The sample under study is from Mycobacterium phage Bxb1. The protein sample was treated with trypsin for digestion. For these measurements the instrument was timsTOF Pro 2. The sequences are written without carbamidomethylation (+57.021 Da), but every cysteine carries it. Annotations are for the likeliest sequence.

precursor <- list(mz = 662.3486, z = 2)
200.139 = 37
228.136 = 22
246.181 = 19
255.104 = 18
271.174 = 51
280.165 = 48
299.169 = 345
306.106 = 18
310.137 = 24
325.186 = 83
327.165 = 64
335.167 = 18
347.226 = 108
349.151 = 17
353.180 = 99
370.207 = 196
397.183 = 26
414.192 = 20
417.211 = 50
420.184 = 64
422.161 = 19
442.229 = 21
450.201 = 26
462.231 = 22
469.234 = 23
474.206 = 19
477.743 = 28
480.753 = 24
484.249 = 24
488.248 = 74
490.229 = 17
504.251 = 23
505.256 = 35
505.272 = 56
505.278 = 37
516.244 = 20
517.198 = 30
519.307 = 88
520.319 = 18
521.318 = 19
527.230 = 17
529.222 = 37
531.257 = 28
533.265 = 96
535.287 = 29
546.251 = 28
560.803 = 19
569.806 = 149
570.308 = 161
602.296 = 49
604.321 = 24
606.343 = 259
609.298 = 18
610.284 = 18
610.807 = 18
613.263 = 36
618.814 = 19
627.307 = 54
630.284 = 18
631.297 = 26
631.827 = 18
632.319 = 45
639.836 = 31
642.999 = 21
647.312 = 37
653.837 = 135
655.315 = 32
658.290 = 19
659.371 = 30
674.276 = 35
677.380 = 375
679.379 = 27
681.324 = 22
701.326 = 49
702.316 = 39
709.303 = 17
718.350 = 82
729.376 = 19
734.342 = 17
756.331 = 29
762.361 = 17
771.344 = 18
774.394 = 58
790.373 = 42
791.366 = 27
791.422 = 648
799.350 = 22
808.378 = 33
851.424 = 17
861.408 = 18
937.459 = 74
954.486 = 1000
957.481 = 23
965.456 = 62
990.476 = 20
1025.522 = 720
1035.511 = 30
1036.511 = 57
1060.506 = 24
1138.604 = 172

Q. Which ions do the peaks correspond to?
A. y2 = 246.181; y3 = 347.226; y5 = 519.307; y6 = 606.343; y7 = 677.380; y8 = 791.422; y9 = 954.486; y9²⁺ = 477.743; y10 = 1025.522; y11 = 1138.604; y11²⁺ = 569.806; b3 = 299.169; b4 = 370.207; b5 = 533.265; b6 = 647.312; b7 = 718.350; y7-H2O = 659.371; y8-NH3 = 774.394; y9-NH3 = 937.459; y9-NH3²⁺ = 469.234; y11-H2O²⁺ = 560.803; b4-NH3 = 353.180; b5-NH3 = 516.244; b6-NH3 = 630.284; b7-NH3 = 701.326; b11-H2O = 1060.506; a3 = 271.174; a5 = 505.272; p-NH3²⁺ = 653.837; AYN internal = 349.151; AYNA internal = 420.184; NIAY internal = 462.231; y11²⁺ isotope = 570.308

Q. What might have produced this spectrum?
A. ANIAYNASTATVK
Match confidence: 99%

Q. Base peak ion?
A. Ion: y9. m/z: 954.486. Corresponds to the last 9 residues (YNASTATVK), charge 1+.